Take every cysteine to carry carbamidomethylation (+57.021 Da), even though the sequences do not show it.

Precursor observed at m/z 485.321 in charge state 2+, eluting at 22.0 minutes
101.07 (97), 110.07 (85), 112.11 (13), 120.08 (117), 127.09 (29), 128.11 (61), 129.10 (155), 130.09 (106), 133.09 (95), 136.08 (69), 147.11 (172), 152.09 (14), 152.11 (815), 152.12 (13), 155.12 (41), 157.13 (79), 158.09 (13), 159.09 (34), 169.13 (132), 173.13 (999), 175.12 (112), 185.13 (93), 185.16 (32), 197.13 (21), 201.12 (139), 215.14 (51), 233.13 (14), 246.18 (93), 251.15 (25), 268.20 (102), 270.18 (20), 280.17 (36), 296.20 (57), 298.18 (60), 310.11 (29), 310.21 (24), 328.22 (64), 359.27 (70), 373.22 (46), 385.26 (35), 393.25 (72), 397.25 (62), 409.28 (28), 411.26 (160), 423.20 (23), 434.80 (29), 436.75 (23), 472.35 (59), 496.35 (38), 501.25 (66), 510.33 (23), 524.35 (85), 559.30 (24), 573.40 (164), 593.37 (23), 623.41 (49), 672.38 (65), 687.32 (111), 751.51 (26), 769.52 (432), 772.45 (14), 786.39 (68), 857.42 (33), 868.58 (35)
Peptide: TVK(cr)TLLVK
Estimated probability: 0.99
Alternatives: nothing close
Molecular formula: C46H84N10O12 | Bonds covered: 7 of 7 | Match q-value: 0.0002 | From protein: Proline--tRNA ligase (proS, Q8X8W2) | Protein positions: 277-284 | Measured neutral mass: 968.627 Da | Residues the ladder does not order: none
Annotation:
101.07 97 unknown
110.07 85 unknown
112.11 13 unknown
120.08 117 unknown
127.09 29 unknown
128.11 61 unknown
129.10 155 y(1)-H2O
130.09 106 y(1)-NH3
133.09 95 unknown
136.08 69 unknown
147.11 172 y(1)
152.09 14 unknown
152.11 815 unknown
152.12 13 unknown
155.12 41 unknown
157.13 79 unknown
158.09 13 unknown
159.09 34 unknown
169.13 132 unknown
173.13 999 a(2)
175.12 112 unknown
185.13 93 unknown
185.16 32 unknown
197.13 21 internal TL-H2O
201.12 139 b(2)
215.14 51 internal TL
233.13 14 unknown
246.18 93 y(2)
251.15 25 unknown
268.20 102 internal VK(cr)-CO
270.18 20 internal K(cr)T-CO
280.17 36 internal K(cr)T-H2O
296.20 57 internal VK(cr)
298.18 60 internal K(cr)T
310.11 29 unknown
310.21 24 internal TLL-H2O
328.22 64 internal TLL
359.27 70 y(3)
373.22 46 unknown
385.26 35 y(6)++
393.25 72 internal K(cr)TL-H2O
397.25 62 b(3)
409.28 28 unknown
411.26 160 internal K(cr)TL
423.20 23 unknown
434.80 29 y(7)++
436.75 23 unknown
472.35 59 y(4)
496.35 38 unknown
501.25 66 unknown
510.33 23 internal VK(cr)TL
524.35 85 internal K(cr)TLL
559.30 24 unknown
573.40 164 y(5)
593.37 23 b(5)-H2O
623.41 49 unknown
672.38 65 unknown
687.32 111 unknown
751.51 26 y(6)-H2O
769.52 432 y(6)
772.45 14 unknown
786.39 68 unknown
857.42 33 unknown
868.58 35 y(7)

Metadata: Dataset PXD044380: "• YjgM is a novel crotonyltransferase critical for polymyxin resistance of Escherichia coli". The biological material was derived from Escherichia coli. Experimental condition: material: whole-cell protein; genotype: wild type; extract: crotonyl-lysine peptide enrichment. The peptides come from proteins digested with trypsin. Setup: Q Exactive, HCD.